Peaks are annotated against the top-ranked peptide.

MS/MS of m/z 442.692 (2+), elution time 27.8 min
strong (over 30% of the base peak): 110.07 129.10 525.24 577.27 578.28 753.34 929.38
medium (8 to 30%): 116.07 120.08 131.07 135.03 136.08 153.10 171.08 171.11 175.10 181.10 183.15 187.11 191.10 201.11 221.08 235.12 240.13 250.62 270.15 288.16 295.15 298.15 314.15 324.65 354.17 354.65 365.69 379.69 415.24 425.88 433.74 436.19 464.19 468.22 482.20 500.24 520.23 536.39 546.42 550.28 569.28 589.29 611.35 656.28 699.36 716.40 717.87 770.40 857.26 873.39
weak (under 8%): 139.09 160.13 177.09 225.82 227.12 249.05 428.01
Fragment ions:
177.09  y2 +AS
314.15  y3 +H
468.22  y5 +PG
525.24  y6 +G
656.28  y7 +M
753.34  y8 +P
354.65  b7++
201.11  a2
110.07  imm(H)
Top candidate: MPMGPGHAS (very strong)
Formula: C36H57N11O11S2 | Calculated mass: 883.3680 Da | Intensity explained: 26% | Bonds covered: 6 of 8 | Source protein: Mastermind-like protein 1 (MAML1, Q92585) | Position in protein: 719-727 | Organism: Homo sapiens | Observed mass: 883.369 Da | Residues whose order the peaks leave open: P5-G6, A8-S9

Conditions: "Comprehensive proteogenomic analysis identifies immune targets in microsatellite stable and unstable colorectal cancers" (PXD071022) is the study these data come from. Sample species: Homo sapiens. Experimental condition: material: primary tumor tissue (colon); clinical group: colorectal adenocarcinoma; extract: HLA class I peptides (W6/32 immunoprecipitation). Protease digestion: not performed. What were the spectra measured on? Orbitrap Ascend.